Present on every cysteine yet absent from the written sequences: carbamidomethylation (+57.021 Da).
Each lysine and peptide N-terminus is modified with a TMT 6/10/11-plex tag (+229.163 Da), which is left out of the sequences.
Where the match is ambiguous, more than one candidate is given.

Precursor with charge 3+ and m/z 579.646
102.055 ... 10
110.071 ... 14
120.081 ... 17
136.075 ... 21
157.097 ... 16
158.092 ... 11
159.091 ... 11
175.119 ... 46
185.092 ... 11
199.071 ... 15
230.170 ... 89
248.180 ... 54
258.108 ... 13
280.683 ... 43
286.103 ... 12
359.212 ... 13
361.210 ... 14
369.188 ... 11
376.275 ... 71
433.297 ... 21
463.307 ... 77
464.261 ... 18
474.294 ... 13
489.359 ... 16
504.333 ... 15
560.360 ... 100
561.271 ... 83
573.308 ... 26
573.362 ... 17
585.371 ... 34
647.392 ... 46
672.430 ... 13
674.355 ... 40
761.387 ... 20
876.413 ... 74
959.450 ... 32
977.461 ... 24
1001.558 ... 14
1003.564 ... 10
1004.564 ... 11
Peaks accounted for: imm. E 102.055, internal-SP-CO 157.097, internal-SP 185.092, whole tag 230.170, y3++ 280.683, b1 359.212, y1 376.275, y2 463.307, y3 560.360, b3 561.271, y4 647.392, b4 674.355, b5 761.387, b6 876.413, b7-H2O 959.450, b7 977.461
Sequence: ESDLSDTLSPSK
Assignment confidence: almost certain
Close rivals: none found
Modifications: only the fixed ones
Theoretical neutral mass: 1735.9246 Da
Share of listed intensity explained: 63%
Bond coverage: 10 of 11
Species: Mus musculus
Precursor neutral mass: 1735.916 Da

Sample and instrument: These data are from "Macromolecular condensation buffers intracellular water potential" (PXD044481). The origin of the sample is Mus musculus. Conditions of this sample: material: primary lung fibroblasts; tmt channels: control, hypoosmotic, hyperosmotic, low temperature, high temperature (duplicates) mixed in one run. Enzyme used for proteolysis: trypsin. Fragmentation was carried out by HCD, with Q Exactive as the instrument.